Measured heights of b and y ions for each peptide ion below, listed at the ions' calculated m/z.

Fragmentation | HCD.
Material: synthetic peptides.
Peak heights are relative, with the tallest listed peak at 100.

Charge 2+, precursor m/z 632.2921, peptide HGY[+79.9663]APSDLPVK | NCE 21
147.113	25	y1
195.088	15	b2
343.234	56	y3
438.117	13	b3
456.318	100	y4
509.154	6	b4
509.705	13	b9++
563.763	10	y10++
755.430	6	y7
808.266	98	b7
826.467	14	y8
921.350	59	b8
1069.497	19	y9
1117.471	19	b10
1126.518	39	y10

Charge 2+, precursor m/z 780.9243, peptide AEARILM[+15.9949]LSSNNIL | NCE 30
201.087	12	b2
245.186	16	y2
401.218	32	b7++
428.225	14	b4
457.760	22	b8++
501.276	29	b9++
541.309	11	b5
544.792	5	b10++
601.814	15	b11++
654.393	52	b6
658.835	100	b12++
715.377	68	b13++
801.429	65	b7
914.513	85	b8
1001.545	59	b9
1088.577	23	b10
1202.620	21	b11
1316.663	56	b12

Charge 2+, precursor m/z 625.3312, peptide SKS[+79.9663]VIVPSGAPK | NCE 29
147.113	7	y1
216.134	75	b2
244.166	35	y2
315.203	4	y3
372.224	3	y4
383.133	4	b3
556.309	100	y6
581.815	6	y11++
595.285	8	b5
655.377	52	y7
694.354	12	b6
768.461	53	y8
867.530	28	y9
935.460	2	b9
1006.497	7	b10
1034.528	28	y10

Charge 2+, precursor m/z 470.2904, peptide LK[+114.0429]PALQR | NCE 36
175.119	10	y1
292.679	3	y5++
303.178	2	y2
356.229	2	b2
413.748	1	y6++
416.262	3	y3
487.299	5	y4
524.319	2	b4
584.352	100	y5
826.489	3	y6

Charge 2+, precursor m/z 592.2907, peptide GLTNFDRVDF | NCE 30
166.086	45	y1
171.113	49	b2
272.160	27	b3
281.113	44	y2
507.238	9	y8++
533.272	8	b5
536.283	17	y4
651.310	71	y5
798.378	100	y6
804.400	19	b7
903.468	14	b8
912.421	89	y7
1013.469	76	y8
1018.495	18	b9

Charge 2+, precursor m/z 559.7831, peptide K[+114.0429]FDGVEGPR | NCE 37
175.119	6	y1
272.172	4	y2
329.193	35	y3
390.214	4	b2
458.236	16	y4
505.241	4	b3
557.304	5	y5
614.326	63	y6
661.330	1	b5
729.353	100	y7
876.421	63	y8

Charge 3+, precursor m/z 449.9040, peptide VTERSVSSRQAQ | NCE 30
147.076	9	y1
201.123	4	b2
218.114	1	y2
501.770	4	b9++
502.273	3	y4
509.773	6	y9++
565.799	12	b10++
573.299	8	b5
574.294	39	y10++
589.305	5	y5
601.318	9	b11++
624.818	100	y11++
672.367	2	b6
676.337	13	y6
862.438	2	y8

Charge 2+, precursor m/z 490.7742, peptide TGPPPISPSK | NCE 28
159.076	4	b2
256.129	4	b3
314.687	3	y6++
331.198	2	y3
353.182	2	b4
363.213	13	y7++
411.740	100	y8++
418.230	2	y4
440.250	3	y9++
628.366	11	y6
725.419	29	y7
822.472	5	y8

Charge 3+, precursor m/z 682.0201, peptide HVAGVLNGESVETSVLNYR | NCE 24
175.119	8	y1
237.135	20	b2
289.176	6	b6++
338.182	14	y2
346.198	8	b7++
374.709	10	b8++
426.732	10	y7++
439.230	16	b9++
452.225	34	y3
464.262	30	b5
482.746	28	b10++
491.254	4	y8++
532.280	16	b11++
565.309	100	y4
577.346	40	b6
596.801	20	b12++
647.325	18	b13++
664.378	76	y5
691.389	26	b7
740.376	4	b15++
748.410	18	b8
751.410	80	y6
852.457	70	y7
877.453	42	b9
964.485	44	b10
981.500	82	y8
1063.553	24	b11
1080.568	18	y9
1167.600	18	y10
1192.596	20	b12

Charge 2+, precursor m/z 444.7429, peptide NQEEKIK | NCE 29
147.113	95	y1
243.109	39	b2
260.197	30	y2
372.151	8	b3
387.721	21	y6++
388.292	14	y3
517.334	25	y4
646.377	100	y5
742.373	7	b6
774.436	9	y6